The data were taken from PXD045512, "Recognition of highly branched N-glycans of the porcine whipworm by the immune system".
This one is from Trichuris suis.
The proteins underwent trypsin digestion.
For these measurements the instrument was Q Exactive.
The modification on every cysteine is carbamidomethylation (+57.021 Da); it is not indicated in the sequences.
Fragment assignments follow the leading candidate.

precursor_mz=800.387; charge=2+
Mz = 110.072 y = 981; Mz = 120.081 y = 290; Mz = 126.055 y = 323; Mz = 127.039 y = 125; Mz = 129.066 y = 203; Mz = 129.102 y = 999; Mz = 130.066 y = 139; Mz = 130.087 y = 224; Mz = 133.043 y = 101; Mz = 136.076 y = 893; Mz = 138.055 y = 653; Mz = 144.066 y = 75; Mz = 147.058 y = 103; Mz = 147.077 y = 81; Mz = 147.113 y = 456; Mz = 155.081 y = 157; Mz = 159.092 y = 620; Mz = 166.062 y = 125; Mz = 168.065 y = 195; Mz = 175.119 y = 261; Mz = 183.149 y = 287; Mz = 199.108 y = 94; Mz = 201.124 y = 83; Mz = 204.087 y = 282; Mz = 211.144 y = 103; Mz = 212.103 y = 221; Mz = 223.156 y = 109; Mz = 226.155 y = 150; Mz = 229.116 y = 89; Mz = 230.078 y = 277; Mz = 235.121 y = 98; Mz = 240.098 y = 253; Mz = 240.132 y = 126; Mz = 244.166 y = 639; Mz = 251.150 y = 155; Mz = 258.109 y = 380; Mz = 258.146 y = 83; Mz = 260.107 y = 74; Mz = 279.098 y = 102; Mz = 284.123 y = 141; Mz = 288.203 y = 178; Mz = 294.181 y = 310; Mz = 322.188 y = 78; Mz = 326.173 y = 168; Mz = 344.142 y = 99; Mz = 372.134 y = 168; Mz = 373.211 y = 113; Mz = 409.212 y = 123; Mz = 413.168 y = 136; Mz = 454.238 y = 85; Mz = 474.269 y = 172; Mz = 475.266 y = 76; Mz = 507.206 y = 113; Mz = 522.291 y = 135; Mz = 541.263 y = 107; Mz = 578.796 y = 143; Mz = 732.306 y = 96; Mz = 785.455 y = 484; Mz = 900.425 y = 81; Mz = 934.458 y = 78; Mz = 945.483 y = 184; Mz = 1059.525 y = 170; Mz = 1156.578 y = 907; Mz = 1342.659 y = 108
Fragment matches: 175.119 -> y1+, 288.203 -> y2+, 474.269 -> y4+, 785.455 -> y7+, 945.483 -> y8+, 1059.525 -> y9+, 1156.578 -> y10+, 578.796 -> y10++, 1342.659 -> y11+, 258.109 -> b2+, 240.098 -> b2-H2O+, 372.134 -> int. PNC, 133.043 -> C(cam) immonium, 159.092 -> W immonium
Top hit: EQWPNCPTIGEIR, probability 99%
Calculated mass: 1598.7511 Da
Explained intensity: 27%
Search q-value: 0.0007
Protein match: Peptidase C1A papain C-terminal domain-containing protein (M513_01770, A0A085MJ63)
Position in protein: 103-115
Order not shown by the fragments: E1-Q2, P7-I9, G10-E11